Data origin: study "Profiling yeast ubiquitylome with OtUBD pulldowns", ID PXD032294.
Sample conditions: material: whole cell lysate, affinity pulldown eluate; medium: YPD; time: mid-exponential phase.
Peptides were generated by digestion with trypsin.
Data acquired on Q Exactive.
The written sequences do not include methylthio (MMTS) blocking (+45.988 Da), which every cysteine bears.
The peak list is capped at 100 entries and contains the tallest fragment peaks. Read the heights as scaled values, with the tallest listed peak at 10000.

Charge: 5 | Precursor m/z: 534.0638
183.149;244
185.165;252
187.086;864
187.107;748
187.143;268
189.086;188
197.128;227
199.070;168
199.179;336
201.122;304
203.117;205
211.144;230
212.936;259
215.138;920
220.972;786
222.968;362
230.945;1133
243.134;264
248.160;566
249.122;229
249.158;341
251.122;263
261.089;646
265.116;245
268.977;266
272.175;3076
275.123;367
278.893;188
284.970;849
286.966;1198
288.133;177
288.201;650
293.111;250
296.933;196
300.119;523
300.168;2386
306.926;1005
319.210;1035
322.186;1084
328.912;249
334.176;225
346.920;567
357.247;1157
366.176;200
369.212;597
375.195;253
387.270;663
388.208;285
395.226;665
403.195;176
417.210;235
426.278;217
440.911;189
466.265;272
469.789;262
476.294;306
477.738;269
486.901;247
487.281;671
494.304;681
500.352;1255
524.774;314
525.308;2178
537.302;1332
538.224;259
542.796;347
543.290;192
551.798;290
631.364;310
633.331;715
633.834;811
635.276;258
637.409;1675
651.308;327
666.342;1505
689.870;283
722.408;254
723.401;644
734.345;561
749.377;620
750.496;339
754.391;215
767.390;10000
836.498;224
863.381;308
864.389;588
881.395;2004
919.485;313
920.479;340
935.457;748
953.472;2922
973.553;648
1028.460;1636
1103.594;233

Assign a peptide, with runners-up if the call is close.
VEHGDLTEFMEIYETQLHHPIK
Confidence in the match: secure, 99%

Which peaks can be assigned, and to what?
201.122 -> a2 | 357.247 -> y3 | 366.176 -> b3 | 476.294 -> y4-18 | 487.281 -> y8^2+ | 494.304 -> y4 | 538.224 -> b5 | 542.796 -> y9-18^2+ | 543.290 -> y9-17^2+ | 551.798 -> y9^2+ | 631.364 -> y5 | 633.331 -> y10^2+ | 633.834 -> y10^2+ 13C | 651.308 -> b6 | 689.870 -> y11^2+ | 734.345 -> b7-18 | 754.391 -> y12^2+ | 863.381 -> b8-18 | 881.395 -> b8 | 973.553 -> y8 | 1028.460 -> b9

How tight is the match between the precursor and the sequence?
Using the theoretical m/z of 534.0642, one obtains an error of -0.8 ppm.

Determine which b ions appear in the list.
b3, b5, b6, b8 and b9.

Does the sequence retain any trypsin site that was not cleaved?
Count: 0.

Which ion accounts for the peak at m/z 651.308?
The peak at m/z 651.308 comes from b6, that is, the first 6 residues (VEHGDL), charge 1+.